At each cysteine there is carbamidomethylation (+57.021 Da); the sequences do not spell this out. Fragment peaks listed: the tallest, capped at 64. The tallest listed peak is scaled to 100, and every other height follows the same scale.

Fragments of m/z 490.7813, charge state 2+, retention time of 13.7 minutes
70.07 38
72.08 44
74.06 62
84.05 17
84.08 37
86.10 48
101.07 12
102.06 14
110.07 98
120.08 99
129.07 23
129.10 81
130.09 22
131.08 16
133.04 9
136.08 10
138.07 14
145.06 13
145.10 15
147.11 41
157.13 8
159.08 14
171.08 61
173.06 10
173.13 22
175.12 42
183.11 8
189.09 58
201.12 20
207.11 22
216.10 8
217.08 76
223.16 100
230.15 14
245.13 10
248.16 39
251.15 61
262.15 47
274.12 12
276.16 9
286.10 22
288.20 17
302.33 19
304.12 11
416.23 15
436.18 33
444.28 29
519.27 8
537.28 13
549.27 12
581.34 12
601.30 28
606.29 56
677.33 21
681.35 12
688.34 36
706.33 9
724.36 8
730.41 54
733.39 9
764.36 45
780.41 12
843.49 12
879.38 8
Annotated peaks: 70.07 is Imm-P; 72.08 is Imm-V; 74.06 is Imm-T; 84.05 is Imm-Q-17; 84.08 is Imm-K-17; 86.10 is Imm-L/I; 101.07 is Imm-Q; 110.07 is Imm-H; 129.10 is y1-18; 130.09 is y1-17; 147.11 is y1; 223.16 is a2; 230.15 is y2-18; 248.16 is y2; 251.15 is b2; 444.28 is y4; 519.27 is b5-18; 537.28 is b5; 730.41 is y7; 733.39 is b7; 843.49 is y8
Putative IDs:
* HIGQTPVTK [high, 99%]
Chemical formula: C43H73N13O13
Calculated mass: 979.5451 Da
Precursor mass error: +3.0 ppm
Intensity explained: 45%
Bond coverage: 5 of 8
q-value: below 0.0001
Protein match: Small ribosomal subunit protein eS1 (QR46_3119, A0A132NS09)
Organism: Giardia duodenalis
Order not shown by the fragments: G3-T5, P6-V7
Probably co-isolated: TDSAGLCEK (2+), giving 217.08 is b2; 276.16 is y2; 304.12 is b3; 436.18 is y3; 549.27 is y4; 606.29 is y5; 677.33 is y6; 764.36 is y7

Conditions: The sample is from Giardia duodenalis assemblage B. Sample details: strain: WBC6; material: trophozoites; genotype: wild type (untransfected); medium: modified TYI-S-33. For digestion, trypsin was used. Instrument: Q Exactive HF, HCD.